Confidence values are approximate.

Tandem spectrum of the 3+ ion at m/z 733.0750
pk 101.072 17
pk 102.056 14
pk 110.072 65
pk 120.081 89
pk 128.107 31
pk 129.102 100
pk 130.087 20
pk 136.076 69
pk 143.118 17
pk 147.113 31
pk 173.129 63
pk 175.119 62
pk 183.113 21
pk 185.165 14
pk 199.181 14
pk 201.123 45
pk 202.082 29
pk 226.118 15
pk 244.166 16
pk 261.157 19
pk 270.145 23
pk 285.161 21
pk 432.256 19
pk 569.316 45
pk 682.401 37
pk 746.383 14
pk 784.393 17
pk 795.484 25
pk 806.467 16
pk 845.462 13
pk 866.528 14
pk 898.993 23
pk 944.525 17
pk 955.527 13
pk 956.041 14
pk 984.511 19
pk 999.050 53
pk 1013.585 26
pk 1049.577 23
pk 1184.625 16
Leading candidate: VTSIADRLNVDFALIHKER (confidence 0.99)
Share of listed intensity explained: 58%
Source protein: Ribose-phosphate pyrophosphokinase 1 (PRPS1, P60891)
Precursor neutral mass: 2196.203 Da
Marked peaks:
imm E 102.056
imm H 110.072
imm F 120.081
a2 173.129
y1 175.119
b2-H2O 183.113
b2 201.123
b3-H2O 270.145
y4++ 285.161
y3 432.256
y4 569.316
y5 682.401
y6 795.484
y7 866.528
y15++ 898.993
y16++ 955.527
y17++ 999.050
y8 1013.585
y18++ 1049.577
b11 1184.625

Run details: Derived from Homo sapiens. Sample conditions: material: peripheral blood mononuclear cells; treatment: inflammatory stimulation plus dexamethasone; extract: cytoplasmic proteins. Digestion protease: trypsin. Note that fragmentation was by HCD.